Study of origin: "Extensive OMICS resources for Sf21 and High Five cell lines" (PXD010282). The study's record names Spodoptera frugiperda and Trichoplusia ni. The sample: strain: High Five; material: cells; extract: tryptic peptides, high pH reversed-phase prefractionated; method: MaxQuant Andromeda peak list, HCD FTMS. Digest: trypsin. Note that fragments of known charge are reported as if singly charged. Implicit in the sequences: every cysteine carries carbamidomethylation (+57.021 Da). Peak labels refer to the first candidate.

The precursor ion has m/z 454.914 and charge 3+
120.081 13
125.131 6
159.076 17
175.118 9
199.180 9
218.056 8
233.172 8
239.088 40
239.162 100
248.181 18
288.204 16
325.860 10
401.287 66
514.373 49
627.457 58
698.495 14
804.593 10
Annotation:
ion	m/z
y1	175.118
y2	288.204
y3	401.287
y4	514.373
y5	627.457
y6	698.495
a2	159.076
imm(F)	120.081
Proposed peptides:
1. DADTDFALILLR [99%]
Modified residues: none
Elemental formula: C61H99N15O20
Theoretical neutral mass: 1361.7191 Da
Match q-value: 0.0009
Order not shown by the fragments: D1-F6